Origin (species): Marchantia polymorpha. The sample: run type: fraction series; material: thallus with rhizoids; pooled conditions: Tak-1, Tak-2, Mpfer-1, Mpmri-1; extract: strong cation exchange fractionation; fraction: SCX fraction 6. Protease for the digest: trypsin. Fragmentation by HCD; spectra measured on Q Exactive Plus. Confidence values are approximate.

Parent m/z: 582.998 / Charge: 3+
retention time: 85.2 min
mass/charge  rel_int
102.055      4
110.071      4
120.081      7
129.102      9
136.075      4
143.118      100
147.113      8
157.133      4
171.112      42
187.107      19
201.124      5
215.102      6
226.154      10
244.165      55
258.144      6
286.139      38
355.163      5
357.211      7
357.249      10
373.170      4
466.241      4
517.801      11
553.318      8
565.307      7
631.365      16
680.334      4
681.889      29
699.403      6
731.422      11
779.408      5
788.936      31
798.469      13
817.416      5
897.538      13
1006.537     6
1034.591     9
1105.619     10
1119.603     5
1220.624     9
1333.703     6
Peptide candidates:
1. GLDVTGVAHVVNLDLPK, 99%
Modified residues: none
Calculated mass: 1745.9676 Da
Share of listed intensity explained: 85%
Neutral mass: 1745.972 Da
Marked peaks: 143.12 is a2, 244.17 is y2, 171.11 is b2, 286.14 is b3, 788.94 is y15^2, 681.89 is y13^2, 187.11 is internal DV-CO, 631.37 is y12^2, 798.47 is y7, 897.54 is y8, 517.80 is y9^2, 731.42 is y14^2, 226.15 is y2-H2O, 357.25 is y3, 1034.59 is y9, 129.10 is y1-H2O, 553.32 is y10^2, 147.11 is y1, 357.21 is internal VTGV, 258.14 is a3, 699.40 is y6, 215.10 is internal DV, 201.12 is internal VT, 373.17 is internal DVTG, 110.07 is immonium H